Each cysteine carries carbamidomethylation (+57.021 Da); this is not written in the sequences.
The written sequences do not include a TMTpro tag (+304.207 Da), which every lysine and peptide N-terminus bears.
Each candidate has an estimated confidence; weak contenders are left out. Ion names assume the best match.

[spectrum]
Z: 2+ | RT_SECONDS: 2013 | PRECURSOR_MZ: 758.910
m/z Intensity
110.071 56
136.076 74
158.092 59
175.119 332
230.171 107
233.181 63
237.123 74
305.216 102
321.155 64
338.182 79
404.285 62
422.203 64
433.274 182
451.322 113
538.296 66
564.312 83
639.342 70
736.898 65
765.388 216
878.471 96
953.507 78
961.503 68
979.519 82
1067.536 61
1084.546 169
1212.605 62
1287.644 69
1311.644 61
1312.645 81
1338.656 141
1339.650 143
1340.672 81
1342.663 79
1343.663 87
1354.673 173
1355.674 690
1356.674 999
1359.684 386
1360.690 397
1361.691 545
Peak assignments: y1+ (175.119), b4+ (765.388), b1+ (433.274), y9+ (1084.546), whole tag (305.216), b5+ (878.471), b2+ (564.312), b6+ (979.519), y2+ (338.182), y8+ (953.507), immonium Y (136.076), y5+ (639.342), b6-H2O+ (961.503), y4+ (538.296), y2-NH3+ (321.155), y3-NH3+ (422.203), y1-NH3+ (158.092)
Putative IDs:
  QMSNITVTYR - 99%
Chemical formula: C59[13C]7H110N16[15N]2O20S | Calculated monoisotopic mass: 1515.8040 Da | Explained intensity: 29% | Cleavages seen: 7 of 9 | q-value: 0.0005 | Protein: Small nuclear ribonucleoprotein Sm D3 (SNRPD3, P62318) | Observed mass: 1515.805 Da | Order not fixed by the main ion series: S3-N4, V7-T8

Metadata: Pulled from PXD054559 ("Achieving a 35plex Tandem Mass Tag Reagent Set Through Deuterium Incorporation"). The sample originates from Homo sapiens. Recorded for this sample: material: cells. Digestion protease: trypsin. Precursor fragmentation: HCD.